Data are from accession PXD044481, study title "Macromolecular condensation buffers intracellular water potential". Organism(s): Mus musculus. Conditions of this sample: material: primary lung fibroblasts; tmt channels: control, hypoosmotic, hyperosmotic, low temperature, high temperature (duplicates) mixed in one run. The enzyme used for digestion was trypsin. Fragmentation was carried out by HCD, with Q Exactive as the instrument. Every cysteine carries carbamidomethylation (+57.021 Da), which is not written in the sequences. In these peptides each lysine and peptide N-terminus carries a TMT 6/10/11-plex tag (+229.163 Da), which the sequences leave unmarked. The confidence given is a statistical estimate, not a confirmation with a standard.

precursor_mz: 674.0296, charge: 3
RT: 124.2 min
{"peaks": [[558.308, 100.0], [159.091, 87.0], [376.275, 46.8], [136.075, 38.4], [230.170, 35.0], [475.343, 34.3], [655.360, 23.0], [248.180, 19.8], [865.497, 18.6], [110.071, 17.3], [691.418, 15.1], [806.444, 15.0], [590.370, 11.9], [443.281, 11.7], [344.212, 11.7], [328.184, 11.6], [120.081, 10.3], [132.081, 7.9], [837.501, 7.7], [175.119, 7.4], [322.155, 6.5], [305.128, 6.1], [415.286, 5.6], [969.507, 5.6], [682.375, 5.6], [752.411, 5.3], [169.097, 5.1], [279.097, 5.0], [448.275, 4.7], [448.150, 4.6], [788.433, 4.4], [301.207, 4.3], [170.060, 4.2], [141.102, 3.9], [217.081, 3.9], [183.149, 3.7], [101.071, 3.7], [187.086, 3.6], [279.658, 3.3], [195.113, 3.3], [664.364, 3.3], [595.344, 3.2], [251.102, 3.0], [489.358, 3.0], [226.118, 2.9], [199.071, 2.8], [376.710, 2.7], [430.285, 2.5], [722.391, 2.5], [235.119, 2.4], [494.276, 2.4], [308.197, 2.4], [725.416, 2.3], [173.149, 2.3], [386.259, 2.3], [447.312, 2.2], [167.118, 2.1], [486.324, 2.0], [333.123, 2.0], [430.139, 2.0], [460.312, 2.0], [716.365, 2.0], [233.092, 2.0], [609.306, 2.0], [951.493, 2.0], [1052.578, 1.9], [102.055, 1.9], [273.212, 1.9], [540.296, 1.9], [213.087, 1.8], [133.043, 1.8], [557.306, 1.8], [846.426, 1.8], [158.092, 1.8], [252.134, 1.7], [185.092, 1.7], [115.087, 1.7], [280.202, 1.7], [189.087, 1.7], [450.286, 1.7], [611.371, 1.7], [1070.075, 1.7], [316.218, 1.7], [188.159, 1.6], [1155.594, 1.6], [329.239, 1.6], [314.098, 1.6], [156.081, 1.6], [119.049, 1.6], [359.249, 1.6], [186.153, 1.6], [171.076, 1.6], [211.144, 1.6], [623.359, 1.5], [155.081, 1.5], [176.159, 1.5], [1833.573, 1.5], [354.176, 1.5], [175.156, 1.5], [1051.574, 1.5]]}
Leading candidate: NVDPPIWYDTDVK
Match confidence: confident
Alternatives: none close
Modifications: only the fixed ones | Formula: C88[13C]8H144N18[15N]2O27 | Calculated mass: 2019.0719 Da | Share of listed intensity explained: 70% | Bond coverage: 12 of 12 | Organism: Mus musculus | Order taken from the database: none
Ion assignments: [(136.075, "imm. Y"), (159.091, "imm. W"), (167.118, "PP-28 internal"), (183.149, "PI-28 internal"), (185.092, "DP-28 internal"), (189.087, "DT-28 internal"), (195.113, "PP internal"), (199.071, "DT-18 internal"), (211.144, "PI internal"), (213.087, "DP internal"), (217.081, "DT internal"), (230.170, "whole tag"), (251.102, "YD-28 internal"), (279.097, "YD internal"), (308.197, "PPI internal"), (316.218, "a1"), (344.212, "b1"), (359.249, "y1-17"), (376.275, "y1"), (415.286, "a2"), (443.281, "b2"), (475.343, "y2"), (494.276, "PPIW internal"), (540.296, "b3-18"), (558.308, "b3"), (590.370, "y3"), (655.360, "b4"), (691.418, "y4"), (752.411, "b5"), (788.433, "y5-18"), (806.444, "y5"), (837.501, "a6"), (865.497, "b6"), (951.493, "y6-18"), (969.507, "y6"), (1051.574, "b7"), (1155.594, "y7")]